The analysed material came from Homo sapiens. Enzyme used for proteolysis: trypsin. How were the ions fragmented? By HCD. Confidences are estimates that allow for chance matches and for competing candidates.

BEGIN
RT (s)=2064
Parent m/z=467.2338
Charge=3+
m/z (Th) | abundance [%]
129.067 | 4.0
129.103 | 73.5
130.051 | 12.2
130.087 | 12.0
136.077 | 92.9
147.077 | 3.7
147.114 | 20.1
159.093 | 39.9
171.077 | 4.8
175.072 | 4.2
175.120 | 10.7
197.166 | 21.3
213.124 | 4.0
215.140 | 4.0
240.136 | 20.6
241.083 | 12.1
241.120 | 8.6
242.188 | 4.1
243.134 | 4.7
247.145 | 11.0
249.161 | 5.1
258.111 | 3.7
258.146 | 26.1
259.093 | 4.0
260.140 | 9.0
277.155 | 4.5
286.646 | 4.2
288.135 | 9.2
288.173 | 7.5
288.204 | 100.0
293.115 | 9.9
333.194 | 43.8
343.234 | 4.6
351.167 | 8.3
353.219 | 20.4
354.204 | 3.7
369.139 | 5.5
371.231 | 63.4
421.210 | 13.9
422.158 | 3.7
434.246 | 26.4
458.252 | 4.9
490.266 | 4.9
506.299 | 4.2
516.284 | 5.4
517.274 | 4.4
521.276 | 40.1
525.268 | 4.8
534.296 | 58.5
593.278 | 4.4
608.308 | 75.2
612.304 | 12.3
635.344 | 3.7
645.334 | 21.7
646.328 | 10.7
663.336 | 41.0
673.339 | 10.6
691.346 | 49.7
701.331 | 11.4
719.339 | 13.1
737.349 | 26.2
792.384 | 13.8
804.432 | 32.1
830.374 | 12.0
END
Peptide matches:
1) KEIYEESSTWK	0.99
Molecular formula: C63H94N14O22
Precursor error: +9.2 ppm
Cleavages seen: 9 of 10
Protein: Molybdopterin synthase catalytic subunit (MOCS2, O96007)
Position in protein: 167-177
Fragment annotation:
- 147.114: y1
- 333.194: y2
- 434.246: y3
- 521.276: y4
- 608.308: y5
- 737.349: y6
- 258.146: b2
- 371.231: b3
- 534.296: b4
- 663.336: b5
- 792.384: b6
- 129.103: y1-H2O
- 130.087: y1-NH3
- 719.339: y6-H2O
- 240.136: b2-H2O
- 241.120: b2-NH3
- 353.219: b3-H2O
- 354.204: b3-NH3
- 516.284: b4-H2O
- 517.274: b4-NH3
- 645.334: b5-H2O
- 343.234: a3
- 506.299: a4
- 635.344: a5
- 147.077: int SS-CO
- 175.072: int SS
- 215.140: int EI-CO
- 241.083: int EE-H2O
- 243.134: int EI
- 249.161: int IY-CO
- 259.093: int EE
- 260.140: int TW-CO
- 277.155: int IY
- 288.135: int TW
- 293.115: int YE
- 422.158: int YEE
- 136.077: imm. Y
- 159.093: imm. W